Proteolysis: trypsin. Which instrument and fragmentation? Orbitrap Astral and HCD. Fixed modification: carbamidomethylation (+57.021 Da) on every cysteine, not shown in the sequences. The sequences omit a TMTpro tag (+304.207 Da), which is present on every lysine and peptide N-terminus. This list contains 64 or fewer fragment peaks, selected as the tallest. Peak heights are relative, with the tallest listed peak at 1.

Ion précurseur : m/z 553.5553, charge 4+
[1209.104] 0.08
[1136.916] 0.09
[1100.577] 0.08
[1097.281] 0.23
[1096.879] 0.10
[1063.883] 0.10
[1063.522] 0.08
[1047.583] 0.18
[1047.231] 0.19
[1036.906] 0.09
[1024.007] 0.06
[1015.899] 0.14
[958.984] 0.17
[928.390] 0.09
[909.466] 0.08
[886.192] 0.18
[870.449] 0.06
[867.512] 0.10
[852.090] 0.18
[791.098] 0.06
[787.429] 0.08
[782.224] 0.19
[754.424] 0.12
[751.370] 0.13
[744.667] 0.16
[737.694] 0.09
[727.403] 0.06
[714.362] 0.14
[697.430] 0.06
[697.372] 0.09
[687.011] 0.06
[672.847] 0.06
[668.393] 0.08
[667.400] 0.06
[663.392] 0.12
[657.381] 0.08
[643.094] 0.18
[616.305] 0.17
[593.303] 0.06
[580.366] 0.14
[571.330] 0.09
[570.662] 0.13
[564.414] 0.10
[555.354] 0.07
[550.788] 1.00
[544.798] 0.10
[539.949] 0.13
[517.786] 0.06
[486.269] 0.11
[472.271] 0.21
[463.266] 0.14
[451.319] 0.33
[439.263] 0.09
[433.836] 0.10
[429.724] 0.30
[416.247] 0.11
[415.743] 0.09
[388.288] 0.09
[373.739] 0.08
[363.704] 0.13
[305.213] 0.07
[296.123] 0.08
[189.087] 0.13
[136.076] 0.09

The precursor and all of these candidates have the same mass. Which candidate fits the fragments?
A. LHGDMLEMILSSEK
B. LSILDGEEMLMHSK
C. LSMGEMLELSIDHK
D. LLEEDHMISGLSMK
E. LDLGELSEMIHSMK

Result: A, LHGDMLEMILSSEK. The counts of b and y ions that match are 13 for A, 1 for B, 1 for C, 1 for D and 1 for E.

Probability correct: 0.99
Labelled peaks: 305.213 -> cleaved tag; 429.724 -> b5^2; 451.319 -> y1; 486.269 -> b6^2; 550.788 -> b7^2; 555.354 -> b2; 580.366 -> y2; 616.305 -> b8^2; 667.400 -> y3; 672.847 -> b9^2; 727.403 -> b4; 754.424 -> y4; 867.512 -> y5; 1100.577 -> b7